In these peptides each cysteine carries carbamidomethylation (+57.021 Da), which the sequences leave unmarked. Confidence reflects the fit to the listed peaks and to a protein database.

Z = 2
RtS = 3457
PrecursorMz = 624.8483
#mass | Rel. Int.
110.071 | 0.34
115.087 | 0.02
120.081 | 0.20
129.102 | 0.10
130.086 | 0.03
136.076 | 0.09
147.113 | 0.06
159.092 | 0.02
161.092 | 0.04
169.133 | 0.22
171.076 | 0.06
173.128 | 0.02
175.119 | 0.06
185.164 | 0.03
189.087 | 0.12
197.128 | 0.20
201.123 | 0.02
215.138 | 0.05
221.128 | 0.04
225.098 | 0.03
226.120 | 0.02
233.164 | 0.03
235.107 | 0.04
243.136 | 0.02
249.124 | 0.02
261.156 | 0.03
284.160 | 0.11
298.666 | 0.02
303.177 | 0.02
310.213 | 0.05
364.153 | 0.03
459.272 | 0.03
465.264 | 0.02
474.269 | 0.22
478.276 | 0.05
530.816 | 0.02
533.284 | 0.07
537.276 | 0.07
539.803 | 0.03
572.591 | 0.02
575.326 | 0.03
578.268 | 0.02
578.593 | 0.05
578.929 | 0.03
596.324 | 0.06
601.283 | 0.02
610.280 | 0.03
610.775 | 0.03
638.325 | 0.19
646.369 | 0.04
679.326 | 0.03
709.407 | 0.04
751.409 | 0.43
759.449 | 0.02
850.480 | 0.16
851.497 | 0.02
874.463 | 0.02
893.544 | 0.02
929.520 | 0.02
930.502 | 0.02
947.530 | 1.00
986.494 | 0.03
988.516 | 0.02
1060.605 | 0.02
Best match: TSIPVLTSFGAR, secure, 99%
Mods: none; Molecular formula: C56H93N15O17; Explained intensity: 68%; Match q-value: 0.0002; Neutral mass: 1247.682 Da; Residues the ladder does not order: T1-S2, S8-F9, G10-A11
Peaks accounted for:
120.081 F immonium
161.092 a2+
169.133 PV-CO internal
171.076 b2-H2O+
173.128 SI-CO internal
175.119 y1+
189.087 b2+
197.128 PV internal
201.123 SI internal
215.138 LT internal
235.107 SF internal
284.160 b3-H2O+
303.177 y3+
310.213 IPV internal
465.264 y9-H2O++
474.269 y9++
530.816 y10++
537.276 y5+
638.325 y6+
751.409 y7+
850.480 y8+
929.520 y9-H2O+
930.502 y9-NH3+
947.530 y9+
1060.605 y10+

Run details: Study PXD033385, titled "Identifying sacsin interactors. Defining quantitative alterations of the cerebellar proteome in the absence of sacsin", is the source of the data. The study's record names Homo sapiens and Mus musculus. The peptides result from digestion with trypsin. Fragmentation by HCD.